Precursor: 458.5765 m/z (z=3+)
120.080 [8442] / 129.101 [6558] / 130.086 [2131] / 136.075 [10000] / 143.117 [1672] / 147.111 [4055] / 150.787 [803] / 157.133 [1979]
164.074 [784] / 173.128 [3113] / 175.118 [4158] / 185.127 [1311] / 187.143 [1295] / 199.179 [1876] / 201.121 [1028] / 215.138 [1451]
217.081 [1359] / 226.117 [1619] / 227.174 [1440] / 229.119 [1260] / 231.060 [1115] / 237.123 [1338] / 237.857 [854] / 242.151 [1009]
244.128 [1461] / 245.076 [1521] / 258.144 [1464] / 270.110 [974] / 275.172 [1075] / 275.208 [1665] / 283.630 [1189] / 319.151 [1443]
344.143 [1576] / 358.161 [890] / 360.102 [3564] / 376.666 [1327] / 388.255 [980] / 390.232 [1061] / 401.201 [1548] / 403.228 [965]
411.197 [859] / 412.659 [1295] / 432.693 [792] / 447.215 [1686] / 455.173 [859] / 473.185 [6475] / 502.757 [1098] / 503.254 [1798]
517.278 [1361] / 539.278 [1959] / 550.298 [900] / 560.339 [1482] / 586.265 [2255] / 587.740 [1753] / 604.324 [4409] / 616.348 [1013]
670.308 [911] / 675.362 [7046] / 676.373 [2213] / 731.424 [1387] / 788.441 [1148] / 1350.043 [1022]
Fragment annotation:
y1-H2O 129.101
y1-NH3 130.086
y1 147.111
a2 201.121
b2 229.119
y2-NH3 258.144
y2 275.172
b3 344.143
int(DDE) 360.102
y3 388.255
int(IASE) 401.201
b4-H2O 455.173
b4 473.185
b5 586.265
y5 604.324
y6 675.362
y7 788.441
Sequence: IDDELIASELQK - 99%
PTMs: none | Calculated monoisotopic mass: 1372.7086 Da | Matched intensity: 37% | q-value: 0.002 | Source protein: Geranylgeranyl transferase type-2 subunit alpha (CELE_M57.2, Q9TYY0) | Protein positions: 218-229

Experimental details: organism=Caenorhabditis elegans. Digestion protease: trypsin. Instrument = Orbitrap Exploris 480; fragmentation = HCD.